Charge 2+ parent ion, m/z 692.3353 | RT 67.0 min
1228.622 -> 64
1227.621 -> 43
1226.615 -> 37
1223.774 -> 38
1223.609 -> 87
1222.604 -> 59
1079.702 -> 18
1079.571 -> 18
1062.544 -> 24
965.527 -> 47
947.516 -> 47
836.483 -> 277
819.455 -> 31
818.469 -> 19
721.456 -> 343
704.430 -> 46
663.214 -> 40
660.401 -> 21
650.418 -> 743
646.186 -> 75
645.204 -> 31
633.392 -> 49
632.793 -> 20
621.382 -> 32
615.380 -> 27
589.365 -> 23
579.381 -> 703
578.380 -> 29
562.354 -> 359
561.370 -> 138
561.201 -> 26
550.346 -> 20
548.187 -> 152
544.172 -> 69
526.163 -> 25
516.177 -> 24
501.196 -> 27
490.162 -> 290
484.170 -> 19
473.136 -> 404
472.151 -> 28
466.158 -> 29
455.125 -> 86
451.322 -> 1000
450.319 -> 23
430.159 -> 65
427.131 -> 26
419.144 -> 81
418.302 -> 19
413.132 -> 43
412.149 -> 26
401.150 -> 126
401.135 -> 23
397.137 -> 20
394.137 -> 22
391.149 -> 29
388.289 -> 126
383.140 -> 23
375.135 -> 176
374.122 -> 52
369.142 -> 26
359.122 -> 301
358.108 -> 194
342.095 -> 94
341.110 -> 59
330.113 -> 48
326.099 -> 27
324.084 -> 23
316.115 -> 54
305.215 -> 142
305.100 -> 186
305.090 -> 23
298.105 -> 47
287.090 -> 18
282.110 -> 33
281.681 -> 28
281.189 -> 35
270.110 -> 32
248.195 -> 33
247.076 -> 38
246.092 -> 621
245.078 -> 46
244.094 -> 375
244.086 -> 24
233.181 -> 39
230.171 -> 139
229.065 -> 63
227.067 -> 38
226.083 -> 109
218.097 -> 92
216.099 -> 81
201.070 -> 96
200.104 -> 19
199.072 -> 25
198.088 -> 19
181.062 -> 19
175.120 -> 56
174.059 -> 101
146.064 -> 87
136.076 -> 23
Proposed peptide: [Acetyl]-MMNEDAAQK[TMTpro]
Estimated confidence: high
Theoretical neutral mass: 1382.6495 Da
Precursor error: +4.7 ppm
Cleavages seen: 8 of 8
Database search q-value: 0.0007
Species: Mus musculus
Observed mass: 1382.656 Da
Residues whose order the peaks leave open: none
Annotated peaks:
y(1): 451.322
y(2): 579.381
y(3): 650.418
y(4): 721.456
y(5): 836.483
y(6): 965.527
y(7): 1079.571
b(1): 174.059
b(2): 305.100
b(3): 419.144
b(4): 548.187
b(5): 663.214
y(2)-H2O: 561.370
y(2)-NH3: 562.354
y(3)-NH3: 633.392
y(4)-NH3: 704.430
y(5)-H2O: 818.469
y(5)-NH3: 819.455
y(6)-H2O: 947.516
y(7)-NH3: 1062.544
b(2)-H2O: 287.090
b(3)-H2O: 401.135
b(5)-H2O: 645.204
b(5)-NH3: 646.186
a(1): 146.064
a(3): 391.149
internal-AQ: 200.104
internal-NE-CO: 216.099
internal-MN-CO: 218.097
internal-NE-H2O: 226.083
internal-ED-H2O: 227.067
internal-NE: 244.094
internal-ED: 245.078
internal-MN: 246.092
internal-EDA-H2O: 298.105
internal-EDA: 316.115
internal-NED-H2O: 341.110
internal-NED: 359.122
internal-MNE: 375.135
internal-NEDA: 430.159
internal-MNED: 490.162
cleaved tag: 305.215

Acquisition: Derived from Mus musculus. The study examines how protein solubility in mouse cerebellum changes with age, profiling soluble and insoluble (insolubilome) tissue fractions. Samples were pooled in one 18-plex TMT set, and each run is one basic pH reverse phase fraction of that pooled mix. Peptides were generated by digestion with trypsin. Peptides were fragmented with HCD and the spectra were recorded on Orbitrap Exploris 480.